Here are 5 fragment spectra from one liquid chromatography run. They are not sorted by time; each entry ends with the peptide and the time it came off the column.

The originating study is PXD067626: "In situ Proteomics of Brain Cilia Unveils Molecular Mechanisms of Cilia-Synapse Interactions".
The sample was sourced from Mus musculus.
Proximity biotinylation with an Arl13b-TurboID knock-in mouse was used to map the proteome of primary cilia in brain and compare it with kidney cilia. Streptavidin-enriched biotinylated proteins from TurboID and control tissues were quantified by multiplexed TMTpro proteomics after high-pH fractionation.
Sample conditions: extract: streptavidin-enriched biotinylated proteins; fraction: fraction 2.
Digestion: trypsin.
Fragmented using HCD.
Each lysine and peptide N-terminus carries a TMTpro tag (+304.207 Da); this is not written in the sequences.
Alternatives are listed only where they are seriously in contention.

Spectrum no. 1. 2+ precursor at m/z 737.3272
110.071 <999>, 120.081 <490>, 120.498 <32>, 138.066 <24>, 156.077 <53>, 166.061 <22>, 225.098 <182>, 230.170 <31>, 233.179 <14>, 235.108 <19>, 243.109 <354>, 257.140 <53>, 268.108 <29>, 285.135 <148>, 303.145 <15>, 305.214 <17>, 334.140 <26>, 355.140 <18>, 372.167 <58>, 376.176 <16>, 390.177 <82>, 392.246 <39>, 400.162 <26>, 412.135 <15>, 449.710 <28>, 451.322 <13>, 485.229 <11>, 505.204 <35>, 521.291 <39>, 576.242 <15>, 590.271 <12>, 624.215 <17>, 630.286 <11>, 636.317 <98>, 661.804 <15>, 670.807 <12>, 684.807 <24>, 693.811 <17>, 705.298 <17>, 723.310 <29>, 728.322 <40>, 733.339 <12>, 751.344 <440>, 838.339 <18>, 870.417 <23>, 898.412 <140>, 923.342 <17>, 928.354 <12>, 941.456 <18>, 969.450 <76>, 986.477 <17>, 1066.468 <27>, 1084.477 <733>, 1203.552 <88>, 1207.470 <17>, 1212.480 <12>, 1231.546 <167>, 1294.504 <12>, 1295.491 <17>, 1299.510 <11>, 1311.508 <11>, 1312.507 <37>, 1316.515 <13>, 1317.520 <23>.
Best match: SEDDFADFHS
Confidence in the match: confident, 99%
Runners-up: none
Matched peaks:
mz,ion
110.071,imm(H)
1084.477,b7
120.081,imm(F)
751.344,b4
243.109,y2
225.098,y2-H2O
1231.546,b8
285.135,internal FH
898.412,b5
636.317,b3
1203.552,a8
390.177,y3
969.450,b6
372.167,y3-H2O
257.140,internal FH-CO
728.322,prec-H2O 2+
521.291,b2
392.246,b1
505.204,y4
723.310,y6
1066.468,b7-H2O
334.140,internal DFA
400.162,internal DFH
684.807,b9 2+
870.417,a5
838.339,y7
941.456,a6
705.298,y6-H2O
305.214,tag ion
576.242,y5
733.339,b4-H2O
tR = 29.3 min

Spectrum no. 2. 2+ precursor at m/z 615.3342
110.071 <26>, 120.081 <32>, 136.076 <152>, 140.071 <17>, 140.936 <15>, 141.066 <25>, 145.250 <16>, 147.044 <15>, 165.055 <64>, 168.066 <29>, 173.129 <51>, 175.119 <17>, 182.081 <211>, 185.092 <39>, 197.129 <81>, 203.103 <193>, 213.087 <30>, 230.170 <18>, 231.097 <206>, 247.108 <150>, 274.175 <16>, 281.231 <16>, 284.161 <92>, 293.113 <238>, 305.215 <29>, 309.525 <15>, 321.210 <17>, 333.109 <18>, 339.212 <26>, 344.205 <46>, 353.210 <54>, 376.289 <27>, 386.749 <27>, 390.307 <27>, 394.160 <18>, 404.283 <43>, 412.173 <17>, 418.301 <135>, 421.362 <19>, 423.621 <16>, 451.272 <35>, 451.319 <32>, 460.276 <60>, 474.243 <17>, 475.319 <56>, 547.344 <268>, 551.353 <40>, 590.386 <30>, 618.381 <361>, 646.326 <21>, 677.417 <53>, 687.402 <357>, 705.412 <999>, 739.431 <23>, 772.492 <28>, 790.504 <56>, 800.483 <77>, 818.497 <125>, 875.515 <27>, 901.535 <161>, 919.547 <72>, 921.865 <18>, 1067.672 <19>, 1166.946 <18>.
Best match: LEASITEY
Confidence in the match: confident, 99%
Runners-up: none
Matched peaks:
mz,ion
705.412,b4
618.381,b3
687.402,b4-H2O
547.344,b2
293.113,y2-H2O
182.081,y1
231.097,internal TE
203.103,internal TE-CO
901.535,b6-H2O
136.076,imm(Y)
418.301,b1
818.497,b5
800.483,b5-H2O
919.547,b6
790.504,a5
677.417,a4
213.087,internal TE-H2O
590.386,a3
305.215,tag ion
390.307,a1
394.160,y3-H2O
412.173,y3
tR = 42.0 min

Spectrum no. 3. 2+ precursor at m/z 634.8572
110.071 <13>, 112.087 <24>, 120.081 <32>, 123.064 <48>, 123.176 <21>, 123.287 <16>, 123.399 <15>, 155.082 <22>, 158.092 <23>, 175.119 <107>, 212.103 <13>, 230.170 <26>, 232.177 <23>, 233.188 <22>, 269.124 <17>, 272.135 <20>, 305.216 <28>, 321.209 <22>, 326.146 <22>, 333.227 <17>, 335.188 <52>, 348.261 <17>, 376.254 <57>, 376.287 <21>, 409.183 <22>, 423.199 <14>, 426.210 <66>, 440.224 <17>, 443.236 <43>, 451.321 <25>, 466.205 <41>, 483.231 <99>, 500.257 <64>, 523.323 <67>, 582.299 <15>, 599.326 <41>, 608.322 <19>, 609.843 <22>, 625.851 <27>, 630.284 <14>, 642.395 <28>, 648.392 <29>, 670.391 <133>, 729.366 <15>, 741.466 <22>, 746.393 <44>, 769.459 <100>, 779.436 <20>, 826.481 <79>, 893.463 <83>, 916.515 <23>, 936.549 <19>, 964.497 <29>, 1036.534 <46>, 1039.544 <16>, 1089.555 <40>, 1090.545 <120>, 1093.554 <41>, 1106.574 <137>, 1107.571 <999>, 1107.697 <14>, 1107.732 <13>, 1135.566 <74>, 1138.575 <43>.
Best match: AFFVGPGNR
Confidence in the match: confident, 99%
Runners-up: none
Matched peaks:
mz,ion
670.391,b3
175.119,y1
769.459,b4
483.231,y5-NH3
893.463,y8
826.481,b5
523.323,b2
426.210,y4-NH3
500.257,y5
376.254,b1
746.393,y7
443.236,y4
599.326,y6
120.081,imm(F)
305.216,tag ion
642.395,a3
625.851,prec-H2O 2+
112.087,imm(R-NH3)
158.092,y1-NH3
741.466,a4
326.146,internal GPGN
272.135,y2-NH3
348.261,a1
269.124,internal PGN
582.299,y6-NH3
729.366,y7-NH3
212.103,internal GPG
tR = 36.4 min

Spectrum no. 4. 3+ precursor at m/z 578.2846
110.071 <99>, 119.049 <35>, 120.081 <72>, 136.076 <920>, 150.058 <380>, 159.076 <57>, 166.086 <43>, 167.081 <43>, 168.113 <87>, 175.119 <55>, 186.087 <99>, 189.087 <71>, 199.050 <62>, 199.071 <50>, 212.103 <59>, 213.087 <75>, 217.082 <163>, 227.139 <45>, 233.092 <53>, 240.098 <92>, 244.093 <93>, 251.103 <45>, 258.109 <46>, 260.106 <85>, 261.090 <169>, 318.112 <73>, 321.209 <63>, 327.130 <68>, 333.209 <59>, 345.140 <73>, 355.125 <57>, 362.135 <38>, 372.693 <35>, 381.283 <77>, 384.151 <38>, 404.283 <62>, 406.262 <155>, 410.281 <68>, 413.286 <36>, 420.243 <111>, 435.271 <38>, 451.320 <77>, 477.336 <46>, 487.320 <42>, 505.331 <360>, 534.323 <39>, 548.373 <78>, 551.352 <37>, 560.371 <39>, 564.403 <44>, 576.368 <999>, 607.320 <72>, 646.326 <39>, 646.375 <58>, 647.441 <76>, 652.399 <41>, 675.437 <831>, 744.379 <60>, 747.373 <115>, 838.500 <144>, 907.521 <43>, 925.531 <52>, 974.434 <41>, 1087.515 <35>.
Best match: TVAVYSEQDTGQM
Confidence in the match: confident, 99%
Runners-up: none
Matched peaks:
mz,ion
576.368,b3
136.076,imm(Y)
675.437,b4
150.058,y1
505.331,b2
261.090,y2-NH3
217.082,internal SE
406.262,b1
838.500,b5
186.087,internal GQ
244.093,internal QD
240.098,internal EQ-H2O
260.106,y2-H2O
548.373,a3
647.441,a4
318.112,y3-NH3
345.140,internal SEQ
189.087,internal SE-CO
327.130,internal SEQ-H2O
159.076,internal TG
233.092,internal YS-H2O
925.531,b6
199.071,internal SE-H2O
258.109,internal EQ
477.336,a2
251.103,internal YS
907.521,b6-H2O
487.320,b2-H2O
tR = 31.4 min

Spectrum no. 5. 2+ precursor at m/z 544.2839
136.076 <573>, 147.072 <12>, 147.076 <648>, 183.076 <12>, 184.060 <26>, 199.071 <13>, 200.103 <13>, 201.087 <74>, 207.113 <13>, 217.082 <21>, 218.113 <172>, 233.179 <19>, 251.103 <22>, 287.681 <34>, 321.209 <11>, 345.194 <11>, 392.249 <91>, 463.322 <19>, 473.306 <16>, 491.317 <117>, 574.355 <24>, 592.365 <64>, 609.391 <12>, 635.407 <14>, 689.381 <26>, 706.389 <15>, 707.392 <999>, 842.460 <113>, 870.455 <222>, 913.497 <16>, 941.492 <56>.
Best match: SVTDYAQ
Confidence in the match: confident, 99%
Runners-up: none
Matched peaks:
mz,ion
707.392,b4
147.076,y1
136.076,imm(Y)
870.455,b5
218.113,y2
491.317,b2
842.460,a5
392.249,b1
201.087,y2-NH3
592.365,b3
941.492,b6
689.381,b4-H2O
574.355,b3-H2O
217.082,internal TD
463.322,a2
913.497,a6
473.306,b2-H2O
200.103,y2-H2O
199.071,internal TD-H2O
tR = 17.0 min